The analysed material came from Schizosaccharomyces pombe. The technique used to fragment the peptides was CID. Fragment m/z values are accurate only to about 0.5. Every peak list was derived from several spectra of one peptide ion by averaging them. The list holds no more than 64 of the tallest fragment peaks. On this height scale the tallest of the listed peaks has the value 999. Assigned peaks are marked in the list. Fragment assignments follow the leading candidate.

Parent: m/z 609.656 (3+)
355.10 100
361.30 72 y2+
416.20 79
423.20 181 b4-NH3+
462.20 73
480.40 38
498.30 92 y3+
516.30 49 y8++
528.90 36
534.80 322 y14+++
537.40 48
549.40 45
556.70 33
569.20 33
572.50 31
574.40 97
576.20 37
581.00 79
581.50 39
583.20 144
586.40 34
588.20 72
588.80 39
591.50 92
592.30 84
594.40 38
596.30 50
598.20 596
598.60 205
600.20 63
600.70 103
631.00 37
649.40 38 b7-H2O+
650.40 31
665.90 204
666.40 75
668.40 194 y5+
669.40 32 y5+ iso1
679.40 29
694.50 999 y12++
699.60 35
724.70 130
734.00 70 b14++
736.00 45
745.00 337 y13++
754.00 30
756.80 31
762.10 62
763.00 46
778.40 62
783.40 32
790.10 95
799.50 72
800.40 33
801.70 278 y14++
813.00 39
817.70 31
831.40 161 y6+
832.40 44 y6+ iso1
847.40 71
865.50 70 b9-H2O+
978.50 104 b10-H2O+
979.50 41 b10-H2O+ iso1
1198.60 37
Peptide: QPLTGGIESLYGIHWR
Chance of being right: 99%
Mods: none
Molecular formula: C84H127N23O23
Monoisotopic mass: 1825.9475 Da
Share of listed intensity explained: 47%
Bonds covered: 8 of 15
Order not fixed by the main ion series: Q1-P2, G5-E8, S9-L10, G12-I13, W15-R16